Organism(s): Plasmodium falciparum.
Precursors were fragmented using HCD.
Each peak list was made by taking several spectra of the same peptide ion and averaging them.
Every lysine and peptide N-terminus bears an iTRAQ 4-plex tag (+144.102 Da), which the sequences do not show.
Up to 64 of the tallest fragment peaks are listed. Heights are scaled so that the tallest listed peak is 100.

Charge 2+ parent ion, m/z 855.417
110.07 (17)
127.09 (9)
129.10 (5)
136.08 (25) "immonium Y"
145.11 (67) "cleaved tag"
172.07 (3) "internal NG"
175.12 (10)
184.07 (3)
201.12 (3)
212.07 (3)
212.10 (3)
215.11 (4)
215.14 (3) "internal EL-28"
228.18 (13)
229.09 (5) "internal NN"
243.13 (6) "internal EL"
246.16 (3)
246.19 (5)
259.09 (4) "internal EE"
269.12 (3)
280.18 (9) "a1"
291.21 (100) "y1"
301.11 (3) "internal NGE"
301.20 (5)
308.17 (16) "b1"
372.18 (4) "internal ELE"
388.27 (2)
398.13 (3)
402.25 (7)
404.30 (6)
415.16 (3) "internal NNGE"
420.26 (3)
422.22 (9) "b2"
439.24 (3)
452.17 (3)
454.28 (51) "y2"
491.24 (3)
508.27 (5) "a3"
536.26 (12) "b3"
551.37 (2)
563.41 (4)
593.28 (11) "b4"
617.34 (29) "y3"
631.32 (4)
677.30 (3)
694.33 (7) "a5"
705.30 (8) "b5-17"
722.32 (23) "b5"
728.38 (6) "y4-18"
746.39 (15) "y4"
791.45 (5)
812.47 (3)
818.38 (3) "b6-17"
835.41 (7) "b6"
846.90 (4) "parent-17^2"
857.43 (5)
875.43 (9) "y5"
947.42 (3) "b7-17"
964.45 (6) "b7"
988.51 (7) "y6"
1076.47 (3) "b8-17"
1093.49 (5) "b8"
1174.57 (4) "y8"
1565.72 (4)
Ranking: {"YNNGELEEYYK": "99%"}
Molecular formula: C72[13C]6H112N16[15N]2O25
Calculated monoisotopic mass: 1708.8188 Da
Stretches of unproven order: none